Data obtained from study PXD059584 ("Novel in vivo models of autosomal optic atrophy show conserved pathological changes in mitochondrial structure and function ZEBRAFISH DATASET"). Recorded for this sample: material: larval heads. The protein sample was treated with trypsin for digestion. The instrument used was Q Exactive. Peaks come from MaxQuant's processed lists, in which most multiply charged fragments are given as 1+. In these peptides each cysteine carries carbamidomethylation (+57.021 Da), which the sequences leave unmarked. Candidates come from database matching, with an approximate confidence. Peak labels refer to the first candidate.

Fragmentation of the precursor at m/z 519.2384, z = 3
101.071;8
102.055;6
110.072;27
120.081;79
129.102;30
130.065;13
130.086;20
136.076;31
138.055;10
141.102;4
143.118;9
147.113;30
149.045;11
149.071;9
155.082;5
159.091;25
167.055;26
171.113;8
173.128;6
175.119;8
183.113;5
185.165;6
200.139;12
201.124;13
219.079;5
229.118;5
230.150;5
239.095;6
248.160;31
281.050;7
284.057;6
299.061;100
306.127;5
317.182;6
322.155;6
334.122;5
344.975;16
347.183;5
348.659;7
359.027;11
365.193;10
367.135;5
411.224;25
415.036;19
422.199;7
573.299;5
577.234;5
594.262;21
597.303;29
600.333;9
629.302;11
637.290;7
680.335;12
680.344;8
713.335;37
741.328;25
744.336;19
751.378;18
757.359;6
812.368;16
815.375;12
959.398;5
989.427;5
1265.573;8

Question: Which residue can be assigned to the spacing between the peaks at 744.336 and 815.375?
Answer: The separation is 71.039, consistent with alanine (A) at residue mass 71.037.

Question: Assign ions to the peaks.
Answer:
| m/z | ion |
|---|---|
| 120.081 | Imm-F |
| 713.335 | a7 |
| 136.076 | Imm-Y |
| 248.160 | y2 |
| 129.102 | y1-H2O |
| 147.113 | y1 |
| 597.303 | y4 |
| 110.072 | Imm-H |
| 411.224 | y3 |
| 159.091 | Imm-W |
| 741.328 | b7 |
| 594.262 | b6 |
| 130.086 | y1-NH3 |
| 744.336 | y5 |
| 751.378 | y6-CH4SO |
| 812.368 | b8 |
| 200.139 | a2 |
| 815.375 | y6 |
| 365.193 | b3 |
| 680.344 | y5-CH4SO |
| 959.398 | b9 |
| 577.234 | b6-NH3 |
| 334.122 | M[+15.9949]W internal |
| 347.183 | b3-H2O |
| 367.135 | HGDG internal |
| 230.150 | y2-H2O |
| 306.127 | M[+15.9949]W-CO internal |
| 219.079 | AM[+15.9949] internal |

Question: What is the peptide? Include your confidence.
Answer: NLHGDGFAM[+15.9949]WYTK (confident)